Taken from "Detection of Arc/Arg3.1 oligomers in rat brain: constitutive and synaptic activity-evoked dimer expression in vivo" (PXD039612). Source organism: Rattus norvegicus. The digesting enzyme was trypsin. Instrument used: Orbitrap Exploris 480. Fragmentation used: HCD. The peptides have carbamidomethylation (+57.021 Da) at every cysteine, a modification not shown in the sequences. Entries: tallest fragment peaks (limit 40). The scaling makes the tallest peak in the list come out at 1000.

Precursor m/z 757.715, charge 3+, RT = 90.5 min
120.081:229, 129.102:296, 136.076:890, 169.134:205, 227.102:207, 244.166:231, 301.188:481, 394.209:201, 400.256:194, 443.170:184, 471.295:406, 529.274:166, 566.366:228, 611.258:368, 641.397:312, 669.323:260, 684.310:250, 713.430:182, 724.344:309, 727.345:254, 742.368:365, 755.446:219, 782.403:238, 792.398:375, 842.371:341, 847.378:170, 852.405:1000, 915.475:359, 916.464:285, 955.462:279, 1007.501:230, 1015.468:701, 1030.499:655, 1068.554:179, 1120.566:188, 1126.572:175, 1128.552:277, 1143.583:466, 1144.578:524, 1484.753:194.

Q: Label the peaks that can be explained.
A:
y_2 +PK	244.166
y_3 +G	301.188
y_4 +V	400.256
y_5 +A	471.295
y_7 +GI	641.397
y_8 +N	755.446
y_9 +C	915.475
y_10 +D	1030.499
y_11 +L	1143.583
b_4	394.209
b_6 +GC	611.258
b_7 +L	724.344
b_8 +Q	852.405
b_9 +Y	1015.468
b_10 +I	1128.552
y_1-18	129.102
internal-PQGC	443.170
internal-PQGCLQ	684.310
Imm-Y	136.076
y_11 13C	1144.578

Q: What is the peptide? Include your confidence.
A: PAPQGCLQYILDCNGIAVGPK, confident, 99%

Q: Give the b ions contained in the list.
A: b4, b6, b7, b8, b9 and b10.

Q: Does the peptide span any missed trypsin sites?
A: It has none.

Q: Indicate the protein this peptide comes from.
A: Synapsin-2 (Syn2, A6IKY0), residues 454 to 474.